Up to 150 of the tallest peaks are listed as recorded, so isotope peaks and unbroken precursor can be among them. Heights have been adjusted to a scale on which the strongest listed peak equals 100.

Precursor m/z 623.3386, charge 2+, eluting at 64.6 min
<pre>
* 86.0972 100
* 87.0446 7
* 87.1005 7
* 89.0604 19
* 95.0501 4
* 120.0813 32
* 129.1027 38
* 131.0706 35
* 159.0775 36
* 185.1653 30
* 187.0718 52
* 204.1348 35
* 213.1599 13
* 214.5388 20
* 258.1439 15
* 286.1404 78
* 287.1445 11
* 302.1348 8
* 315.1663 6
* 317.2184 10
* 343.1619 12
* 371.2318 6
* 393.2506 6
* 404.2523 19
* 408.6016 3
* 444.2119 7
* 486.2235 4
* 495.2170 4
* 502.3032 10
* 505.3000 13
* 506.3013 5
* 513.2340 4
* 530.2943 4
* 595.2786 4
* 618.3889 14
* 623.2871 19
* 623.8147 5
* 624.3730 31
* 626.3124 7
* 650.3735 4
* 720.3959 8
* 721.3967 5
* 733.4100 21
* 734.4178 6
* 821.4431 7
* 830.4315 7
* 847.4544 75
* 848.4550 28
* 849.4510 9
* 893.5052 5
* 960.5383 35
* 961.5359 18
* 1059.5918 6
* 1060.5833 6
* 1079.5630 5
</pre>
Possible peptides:
#1 ADVINDLTSIGK	99%
Mods: none | Formula: C53H92N14O20 | Calculated mass: 1244.6612 Da | Intensity explained: 71% | Taxon: Plasmodium falciparum | Residues the ladder does not order: A1-D2, G11-K12
Fragment assignments:
86.10	Imm-L/I
286.14	b3
847.45	y8
187.07	b2
129.10	y1-H2O
159.08	a2
204.13	y2
960.54	y9
185.17	internal-VI-CO
848.46	y8 isotope
733.41	y7
404.25	y4
961.54	y9 isotope
258.14	a3
618.39	y6
505.30	y5
213.16	internal-VI
343.16	internal-IND
287.14	b3 isotope
317.22	y3
849.45	y8 2nd isotope
87.10	Imm-L/I isotope
444.21	internal-NDLT
830.43	y8-NH3
734.42	y7 isotope
506.30	y5 isotope

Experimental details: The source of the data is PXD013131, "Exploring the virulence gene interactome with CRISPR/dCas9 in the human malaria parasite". The sample material stems from Plasmodium falciparum 3D7. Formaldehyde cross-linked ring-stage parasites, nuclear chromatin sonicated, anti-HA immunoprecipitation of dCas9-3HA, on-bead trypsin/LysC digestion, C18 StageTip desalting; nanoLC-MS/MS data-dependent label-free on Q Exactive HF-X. Recorded for this sample: strain: 3D7. Protease for the digest: trypsin. The measurements used Q Exactive HF-X as the mass spectrometer and HCD for fragmentation.